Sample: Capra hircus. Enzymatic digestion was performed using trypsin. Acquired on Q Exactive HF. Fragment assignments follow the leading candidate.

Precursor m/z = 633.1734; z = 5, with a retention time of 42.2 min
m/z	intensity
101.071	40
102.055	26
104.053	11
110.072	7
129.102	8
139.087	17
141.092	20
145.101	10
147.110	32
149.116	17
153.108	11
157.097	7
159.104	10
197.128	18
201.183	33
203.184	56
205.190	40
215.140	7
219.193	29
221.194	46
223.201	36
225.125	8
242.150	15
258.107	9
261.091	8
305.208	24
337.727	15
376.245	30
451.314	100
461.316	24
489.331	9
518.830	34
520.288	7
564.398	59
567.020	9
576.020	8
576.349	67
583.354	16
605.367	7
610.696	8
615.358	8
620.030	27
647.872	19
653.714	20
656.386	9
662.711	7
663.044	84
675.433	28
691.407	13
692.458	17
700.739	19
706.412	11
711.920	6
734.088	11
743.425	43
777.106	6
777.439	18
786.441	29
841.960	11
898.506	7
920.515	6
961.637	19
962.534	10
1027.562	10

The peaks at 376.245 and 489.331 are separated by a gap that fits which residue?
A gap of 113.086 fits leucine or isoleucine (L/I), residue mass 113.084.

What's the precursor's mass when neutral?
3160.831 Da; that is (m/z − 1.00728) times 5.

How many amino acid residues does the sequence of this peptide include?
16 residues in total.

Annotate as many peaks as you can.
451.314 y1 +K[iTRAQ8plex] | 564.398 y2 +L | 692.458 y3 +Q | 376.245 b1 +[iTRAQ8plex]-A | 489.331 b2 +L | 461.316 b3++ +K[iTRAQ8plex] | 518.830 b4++ +D | 583.354 b5++ +E | 647.872 b6++ +E | 576.349 b7+++ +K[iTRAQ8plex] | 620.030 b8+++ +M | 663.044 b9+++ +E | 700.739 b10+++ +L | 743.425 b11+++ +Q | 786.441 b12+++ +E | 675.433 y3-NH3 | 242.150 int(LQ) | 258.107 int(QE) | 261.091 int(ME) | 101.071 Q immonium | 102.055 E immonium | 104.053 M immonium | 305.208 tag ion

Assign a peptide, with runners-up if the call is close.
[iTRAQ8plex]-ALK[iTRAQ8plex]DEEK[iTRAQ8plex]MELQEIQLK[iTRAQ8plex]
Estimated probability: 99%
Other candidates: none found

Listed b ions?
b1, b2, b3, b4, b5, b6, b7, b8, b9, b10, b11 and b12.

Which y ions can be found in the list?
y1, y2 and y3.